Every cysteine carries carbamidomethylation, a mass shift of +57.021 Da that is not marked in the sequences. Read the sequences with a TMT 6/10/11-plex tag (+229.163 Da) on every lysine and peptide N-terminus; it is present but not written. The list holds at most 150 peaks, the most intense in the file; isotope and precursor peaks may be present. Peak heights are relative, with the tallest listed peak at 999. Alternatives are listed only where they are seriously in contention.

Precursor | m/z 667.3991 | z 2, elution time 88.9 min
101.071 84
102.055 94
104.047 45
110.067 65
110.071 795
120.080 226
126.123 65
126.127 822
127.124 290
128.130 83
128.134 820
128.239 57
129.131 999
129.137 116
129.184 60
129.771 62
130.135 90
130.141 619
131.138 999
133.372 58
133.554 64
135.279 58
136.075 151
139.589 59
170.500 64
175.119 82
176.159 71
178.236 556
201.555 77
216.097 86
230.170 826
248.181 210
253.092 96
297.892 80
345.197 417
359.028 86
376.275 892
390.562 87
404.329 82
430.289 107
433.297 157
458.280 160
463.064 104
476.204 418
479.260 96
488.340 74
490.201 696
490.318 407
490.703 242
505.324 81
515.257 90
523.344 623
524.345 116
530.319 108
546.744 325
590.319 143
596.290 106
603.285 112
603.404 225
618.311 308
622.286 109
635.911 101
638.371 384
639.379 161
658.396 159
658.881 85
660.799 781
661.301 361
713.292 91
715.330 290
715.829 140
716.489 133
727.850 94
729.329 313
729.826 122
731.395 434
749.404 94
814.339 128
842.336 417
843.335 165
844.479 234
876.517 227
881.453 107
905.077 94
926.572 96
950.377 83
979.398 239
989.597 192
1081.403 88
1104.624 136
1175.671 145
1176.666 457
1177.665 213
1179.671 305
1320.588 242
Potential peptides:
- DICLIGGK	0.99
Modified residues: only the fixed ones | Chemical formula: C53[13C]8H106N12[15N]2O16S | Monoisotopic mass: 1332.7841 Da | Precursor mass error: -0.3 ppm | Matched intensity: 44% | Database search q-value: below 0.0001 | Protein: VWFA domain-containing protein (VWA8, A0ABI7Y807) | Location: 442-449 | Organism: Felis catus | Measured neutral mass: 1332.784 Da | Order not fixed by the main ion series: none
Assigned peaks:
| m/z | ion |
|---|---|
| 126.12 | reporter |
| 126.13 | reporter |
| 127.12 | reporter |
| 128.13 | reporter |
| 128.13 | reporter |
| 129.13 | reporter |
| 129.14 | reporter |
| 130.14 | reporter |
| 130.14 | reporter |
| 131.14 | reporter |
| 230.17 | intact tag |
| 345.20 | b1 |
| 376.28 | y1 |
| 430.29 | a2 |
| 433.30 | y2 |
| 458.28 | b2 |
| 490.32 | y3 |
| 590.32 | a3 |
| 603.40 | y4 |
| 618.31 | b3 |
| 658.40 | parent-H2O++ |
| 658.88 | parent-NH3++ |
| 716.49 | y5 |
| 731.40 | b4 |
| 844.48 | b5 |
| 876.52 | y6 |
| 989.60 | y7 |
Likely co-fragmented peptide: YCCEHLLDHITNNQDFK [z=4] - y2 523.34, y3 638.37, b3 713.29, b4 842.34, b5 979.40, b8 1320.59

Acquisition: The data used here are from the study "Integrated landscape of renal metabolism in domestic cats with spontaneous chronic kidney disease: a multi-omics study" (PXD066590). Organism: Felis catus. Tissue bead-beaten in RIPA, spiked with beta-lactoglobulin, reduced, alkylated, acetone precipitated, trypsin/Lys-C digested, TMT 6-plex labelled, pooled, RP and SCX cleaned; nanoLC-MS/MS on Orbitrap Fusion Lumos, three injections per TMT set. The sample: material: kidney medulla. The enzyme used for digestion was trypsin. Instrument = Orbitrap Fusion Lumos.